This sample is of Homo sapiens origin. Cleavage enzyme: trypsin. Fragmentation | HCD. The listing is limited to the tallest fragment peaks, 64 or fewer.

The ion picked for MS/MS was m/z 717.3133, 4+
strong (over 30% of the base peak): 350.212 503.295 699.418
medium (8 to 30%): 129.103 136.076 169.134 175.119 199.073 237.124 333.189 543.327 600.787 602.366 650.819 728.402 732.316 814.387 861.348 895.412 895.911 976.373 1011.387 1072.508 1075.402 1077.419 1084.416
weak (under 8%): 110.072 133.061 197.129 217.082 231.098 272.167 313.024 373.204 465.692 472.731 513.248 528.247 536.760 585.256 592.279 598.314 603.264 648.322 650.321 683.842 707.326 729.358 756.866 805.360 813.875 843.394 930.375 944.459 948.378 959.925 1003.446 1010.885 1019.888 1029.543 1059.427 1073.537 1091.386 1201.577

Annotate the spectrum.
699.42 [y6]; 350.21 [y6²⁺]; 503.30 [y4]; 136.08 [imm Y]; 1077.42 [b9]; 1011.39 [b17-NH3²⁺]; 602.37 [y5]; 1084.42 [b18²⁺]; 861.35 [b7]; 895.91 [y15²⁺ M+1]; 895.41 [y15²⁺]; 732.32 [b6]; 976.37 [b16²⁺]; 169.13 [internal-PV-CO]; 199.07 [internal-ES-H2O]; 175.12 [y1]; 1075.40 [b18-H2O²⁺]; 813.88 [y14²⁺]; 1019.89 [b17²⁺]; 1059.43 [b9-H2O]; 217.08 [internal-ES]; 603.26 [b5]; 948.38 [b8]; 1010.89 [b17-H2O²⁺]; 110.07 [imm H]; 648.32 [y11²⁺]; 585.26 [b5-H2O]; 1029.54 [y9]; 1003.45 [y17²⁺]; 805.36 [y14-NH3²⁺]; 930.38 [b8-H2O]; 959.93 [y16²⁺]; 465.69 [b8-H2O²⁺]; 231.10 [internal-ET]; 197.13 [internal-PV]

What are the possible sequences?
1. KDEETEESEYDSEHENSEPVTNIR: 0.99

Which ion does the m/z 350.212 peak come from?
It is y6²⁺ at m/z 350.212: the last 6 residues (PVTNIR), charge 2+.